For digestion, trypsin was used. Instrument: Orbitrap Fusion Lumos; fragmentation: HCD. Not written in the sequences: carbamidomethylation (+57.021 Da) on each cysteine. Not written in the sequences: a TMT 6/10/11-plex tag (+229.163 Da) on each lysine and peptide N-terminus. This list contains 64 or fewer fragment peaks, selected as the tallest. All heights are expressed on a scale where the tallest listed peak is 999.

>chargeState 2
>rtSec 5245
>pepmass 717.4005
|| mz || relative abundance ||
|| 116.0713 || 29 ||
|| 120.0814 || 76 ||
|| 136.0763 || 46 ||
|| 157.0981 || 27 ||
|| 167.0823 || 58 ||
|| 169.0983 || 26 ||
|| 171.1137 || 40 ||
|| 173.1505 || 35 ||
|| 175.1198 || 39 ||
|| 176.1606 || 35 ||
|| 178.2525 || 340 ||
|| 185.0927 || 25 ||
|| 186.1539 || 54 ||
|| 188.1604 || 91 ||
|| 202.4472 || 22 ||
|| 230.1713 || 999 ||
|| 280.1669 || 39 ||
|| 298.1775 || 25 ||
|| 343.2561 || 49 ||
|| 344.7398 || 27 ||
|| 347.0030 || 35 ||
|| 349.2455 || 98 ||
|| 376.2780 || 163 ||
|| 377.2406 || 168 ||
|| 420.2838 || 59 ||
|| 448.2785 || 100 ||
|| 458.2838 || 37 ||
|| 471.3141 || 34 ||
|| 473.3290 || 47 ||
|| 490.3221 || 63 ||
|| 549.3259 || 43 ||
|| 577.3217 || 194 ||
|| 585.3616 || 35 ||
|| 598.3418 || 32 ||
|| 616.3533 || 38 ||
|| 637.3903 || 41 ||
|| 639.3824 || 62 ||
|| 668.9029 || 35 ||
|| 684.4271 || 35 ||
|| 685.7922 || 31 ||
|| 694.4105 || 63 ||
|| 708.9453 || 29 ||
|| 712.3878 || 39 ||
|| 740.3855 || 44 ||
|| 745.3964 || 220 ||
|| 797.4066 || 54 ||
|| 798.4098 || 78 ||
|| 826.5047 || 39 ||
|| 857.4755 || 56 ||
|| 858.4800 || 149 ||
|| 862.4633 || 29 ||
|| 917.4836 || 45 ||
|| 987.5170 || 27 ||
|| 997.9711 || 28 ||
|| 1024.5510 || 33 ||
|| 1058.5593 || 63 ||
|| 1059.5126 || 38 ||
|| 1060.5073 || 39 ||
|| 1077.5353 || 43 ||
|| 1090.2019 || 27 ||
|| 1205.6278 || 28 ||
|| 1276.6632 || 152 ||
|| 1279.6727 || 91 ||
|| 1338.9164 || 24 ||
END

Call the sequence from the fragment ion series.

Given a precursor m/z of 717.4005 and a charge of 2+, the neutral mass equals 1432.786 Da.

Starting from water plus a proton (19.018), the y series reads from the C-terminus:
y1 376.2780: +357.2602 = K(+229.16)
y2 490.3221: +114.0441 = N
y3 637.3903: +147.0682 = F
y4 694.4105: +57.0202 = G
y5 857.4755: +163.0650 = Y
Last y ion to MH+: 576.32 = a gap that this step does not resolve

b series, N-terminal residue first, counted from a proton (1.007):
b1 377.2406: +376.2333 = F with the terminal +229.16
b2 448.2785: +71.0379 = A
b3 577.3217: +129.0432 = E
b4 740.3855: +163.0638 = Y
b5 797.4066: +57.0211 = G
The whole peptide (MH+ - H2O) lies 618.38 above the last b ion, matching a gap that this step does not resolve

The peptide comes out as FAEYGFNK, calculated mass 1432.776 Da.

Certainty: very strong, 99%
Explained peaks:
376.2780 → y1
490.3221 → y2
637.3903 → y3
694.4105 → y4
857.4755 → y5
377.2406 → b1
448.2785 → b2
577.3217 → b3
740.3855 → b4
797.4066 → b5
349.2455 → a1
420.2838 → a2
549.3259 → a3
712.3878 → a4
120.0814 → imm F
136.0763 → imm Y
230.1713 → tag ion